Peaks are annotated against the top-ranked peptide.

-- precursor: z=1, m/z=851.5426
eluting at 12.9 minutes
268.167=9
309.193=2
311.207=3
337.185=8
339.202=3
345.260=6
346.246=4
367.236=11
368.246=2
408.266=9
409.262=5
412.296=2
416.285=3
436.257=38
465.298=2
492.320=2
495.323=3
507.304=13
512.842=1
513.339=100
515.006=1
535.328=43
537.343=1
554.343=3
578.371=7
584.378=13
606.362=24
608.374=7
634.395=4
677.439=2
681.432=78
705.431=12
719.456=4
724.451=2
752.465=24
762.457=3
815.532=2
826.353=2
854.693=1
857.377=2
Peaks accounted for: 416.285 is y4 | 513.339 is y5 | 584.378 is y6 | 681.432 is y7 | 752.465 is y8 | 268.167 is b3 | 339.202 is b4 | 436.257 is b5 | 507.304 is b6 | 606.362 is b7 | 705.431 is b8 | 311.207 is a4 | 408.266 is a5 | 578.371 is a7 | 677.439 is a8 | 337.185 is int. APAP | 367.236 is int. PAVV | 535.328 is int. PAPAVV | 368.246 is int. PAVV 13C
Leading candidate: VAPAPAVVK [99%]
Mods: none
Formula: C40H70N10O10
Precursor mass error: +9.0 ppm
Intensity explained: 87%
Bond coverage: 8 of 8
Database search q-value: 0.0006
Protein's organism: Homo sapiens
Residues whose order the peaks leave open: none

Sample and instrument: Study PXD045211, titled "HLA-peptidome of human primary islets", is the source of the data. The analysed material came from Homo sapiens. The study asks how interferon-alpha changes the HLA class I peptide repertoire presented by pancreatic beta cells, relevant to type 1 diabetes. This dataset holds the validation arm: HLA-I-bound peptides eluted from untreated primary human islet preparations from two non-diabetic donors, each injected twice. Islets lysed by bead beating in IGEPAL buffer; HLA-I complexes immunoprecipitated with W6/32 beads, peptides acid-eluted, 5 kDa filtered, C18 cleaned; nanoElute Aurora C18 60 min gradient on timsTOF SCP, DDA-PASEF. Experimental condition: material: pancreatic islets; clinical group: non-diabetic donor; treatment: none (untreated); extract: HLA class I-bound peptides (W6/32 immunoprecipitation). There was no protease digestion in this experiment. The spectra were recorded on timsTOF SCP.